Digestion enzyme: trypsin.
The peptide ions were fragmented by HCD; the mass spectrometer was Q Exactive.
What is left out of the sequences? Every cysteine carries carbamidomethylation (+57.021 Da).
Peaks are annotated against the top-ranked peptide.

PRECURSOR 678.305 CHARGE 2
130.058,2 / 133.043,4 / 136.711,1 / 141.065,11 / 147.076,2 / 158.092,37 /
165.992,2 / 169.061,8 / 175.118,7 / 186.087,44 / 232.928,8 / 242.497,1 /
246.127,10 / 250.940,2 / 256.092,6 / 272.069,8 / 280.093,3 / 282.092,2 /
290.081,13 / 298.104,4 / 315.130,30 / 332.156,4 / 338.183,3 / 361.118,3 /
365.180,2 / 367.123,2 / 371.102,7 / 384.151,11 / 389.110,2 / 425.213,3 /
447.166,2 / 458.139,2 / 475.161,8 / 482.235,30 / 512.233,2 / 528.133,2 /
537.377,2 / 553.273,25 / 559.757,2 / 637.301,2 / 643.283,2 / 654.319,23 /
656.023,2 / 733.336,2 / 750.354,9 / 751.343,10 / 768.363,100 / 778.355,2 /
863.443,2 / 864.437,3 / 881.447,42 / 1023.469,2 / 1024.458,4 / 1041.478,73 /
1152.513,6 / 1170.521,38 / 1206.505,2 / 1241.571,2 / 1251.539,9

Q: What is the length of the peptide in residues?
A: The peptide has 12 residues.

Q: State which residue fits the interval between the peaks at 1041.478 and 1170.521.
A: Observed 129.043, residue mass 129.043, matched to glutamate (E).

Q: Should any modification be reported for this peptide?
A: No, there is none to report.

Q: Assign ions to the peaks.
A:
* 175.118 = y1
* 338.183 = y2
* 425.213 = y3
* 482.235 = y4
* 553.273 = y5
* 654.319 = y6
* 768.363 = y7
* 881.447 = y8
* 1041.478 = y9
* 1170.521 = y10
* 186.087 = b2
* 315.130 = b3
* 475.161 = b4
* 750.354 = y7-18
* 751.343 = y7-17
* 863.443 = y8-18
* 1023.469 = y9-18
* 1024.458 = y9-17
* 512.233 = y9-18(2+)
* 1152.513 = y10-18
* 169.061 = b2-17
* 298.104 = b3-17
* 458.139 = b4-17
* 158.092 = a2
* 447.166 = a4
* 272.069 = int(EC-18)
* 290.081 = int(EC)
* 361.118 = int(AEC)
* 133.043 = C(cam) immonium

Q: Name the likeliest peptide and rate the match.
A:
#1 NAECINTAGSYR (prob. 0.99)

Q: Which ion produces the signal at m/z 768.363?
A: m/z 768.363 = y7; the last 7 residues (NTAGSYR), charge 1+.

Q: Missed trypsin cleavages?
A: Zero.